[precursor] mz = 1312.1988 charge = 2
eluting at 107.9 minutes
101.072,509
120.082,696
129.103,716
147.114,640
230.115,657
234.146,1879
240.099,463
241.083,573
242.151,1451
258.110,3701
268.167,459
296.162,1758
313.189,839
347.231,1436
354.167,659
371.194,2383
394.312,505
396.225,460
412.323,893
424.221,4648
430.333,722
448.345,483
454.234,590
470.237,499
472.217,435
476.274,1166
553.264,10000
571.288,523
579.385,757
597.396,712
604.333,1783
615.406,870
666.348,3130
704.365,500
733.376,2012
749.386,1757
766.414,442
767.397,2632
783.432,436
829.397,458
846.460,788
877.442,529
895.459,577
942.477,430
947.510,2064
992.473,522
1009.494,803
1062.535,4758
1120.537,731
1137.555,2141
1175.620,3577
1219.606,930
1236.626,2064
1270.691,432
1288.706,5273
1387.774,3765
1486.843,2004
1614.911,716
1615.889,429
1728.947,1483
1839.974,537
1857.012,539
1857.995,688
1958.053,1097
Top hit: (pyro)-QALQELTQNQVVLLDTLEQEISK 0.99
Modified residues: cyclisation to pyroglutamate on the N-terminus; Molecular formula: C114H191N29O41; Monoisotopic mass: 2622.3752 Da; Error: +3.0 ppm; Bonds covered: 20 of 22; Protein: Biogenesis of lysosome-related organelles complex 1 subunit 6 (BLOC1S6, Q9UL45); Location: 69-91; Taxon: Homo sapiens; Neutral mass: 2622.383 Da; Order taken from the database: Q1-L3
Peak assignments:
| m/z | ion |
|---|---|
| 101.072 | imm Q |
| 129.103 | y1-H2O |
| 147.114 | y1 |
| 230.115 | int. TQ |
| 234.146 | y2 |
| 240.099 | int. QE-H2O |
| 242.151 | int. LQ |
| 258.110 | int. QE |
| 268.167 | a3 |
| 296.162 | b3 |
| 313.189 | int. ALQ |
| 347.231 | y3 |
| 371.194 | int. LQE |
| 396.225 | a4 |
| 424.221 | b4 |
| 470.237 | int. QNQV |
| 472.217 | int. TQNQ |
| 476.274 | y4 |
| 553.264 | b5 |
| 604.333 | y5 |
| 666.348 | b6 |
| 733.376 | y6 |
| 749.386 | b7-H2O |
| 767.397 | b7 |
| 846.460 | y7 |
| 877.442 | b8-H2O |
| 895.459 | b8 |
| 947.510 | y8 |
| 992.473 | b9-NH3 |
| 1009.494 | b9 |
| 1062.535 | y9 |
| 1120.537 | b10-NH3 |
| 1137.555 | b10 |
| 1175.620 | y10 |
| 1219.606 | b11-NH3 |
| 1236.626 | b11 |
| 1270.691 | y11-H2O |
| 1288.706 | y11 |
| 1387.774 | y12 |
| 1486.843 | y13 |
| 1614.911 | y14 |
| 1728.947 | y15 |
| 1839.974 | y16-NH3 |
| 1857.012 | y16 |
| 1958.053 | y17 |

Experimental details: Taxon: Homo sapiens. Experimental condition: material: bladder tissue; method: LC-MS/MS, Q Exactive HF. The peptides result from digestion with trypsin. Tandem mass spectra were obtained by HCD.